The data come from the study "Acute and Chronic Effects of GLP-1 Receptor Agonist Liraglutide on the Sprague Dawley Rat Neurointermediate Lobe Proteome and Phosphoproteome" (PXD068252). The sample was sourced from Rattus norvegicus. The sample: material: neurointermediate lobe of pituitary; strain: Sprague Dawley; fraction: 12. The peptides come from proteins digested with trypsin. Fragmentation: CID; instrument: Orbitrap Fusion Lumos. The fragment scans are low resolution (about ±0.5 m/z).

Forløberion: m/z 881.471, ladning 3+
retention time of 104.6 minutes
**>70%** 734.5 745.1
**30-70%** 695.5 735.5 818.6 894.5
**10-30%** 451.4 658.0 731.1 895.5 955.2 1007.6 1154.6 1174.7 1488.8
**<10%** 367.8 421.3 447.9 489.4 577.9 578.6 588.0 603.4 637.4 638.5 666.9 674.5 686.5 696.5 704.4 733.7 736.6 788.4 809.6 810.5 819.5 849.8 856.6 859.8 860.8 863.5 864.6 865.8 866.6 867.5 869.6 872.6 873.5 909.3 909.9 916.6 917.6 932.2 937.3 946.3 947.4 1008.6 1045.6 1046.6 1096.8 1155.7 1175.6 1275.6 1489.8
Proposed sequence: [+304.2071]-ALNANQEETGGVFLC[+57.0215]PWK[+304.2071] (prob. 99%)
PTMs: a TMTpro tag on the N-terminus, carbamidomethylation on C15 and a TMTpro tag on K18
Chemical formula: C106[13C]14H186N26[15N]4O34S
Calculated monoisotopic mass: 2641.3820 Da
Explained intensity: 82%
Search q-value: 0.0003
Observed mass: 2641.391 Da
Order taken from the database: A1-L2
Fragment ions:
y3	734.5
b12^2+	745.1
b13^2+	818.6
y4	894.5
b11^2+	695.5
y3 isotope	735.5
b15^2+	955.2
y6	1154.6
y4 isotope	895.5
b8	1174.7
y5	1007.6
b12	1488.8
y1	451.4
b10-H2O^2+	658.0
b9^2+	638.5
y4^2+	447.9
b6	916.6
b13-H2O^2+	809.6
y6 isotope	1155.7
b7	1045.6
y2	637.4
b11-H2O^2+	686.5
b12 isotope	1489.8
y3^2+	367.8
y5 isotope	1008.6
b5	788.4
b8 isotope	1175.6
b17^2+	1096.8
b4	674.5
b7 isotope	1046.6
y6^2+	577.9
b3	603.4
b6 isotope	917.6
b10^2+	666.9
b9	1275.6
b2	489.4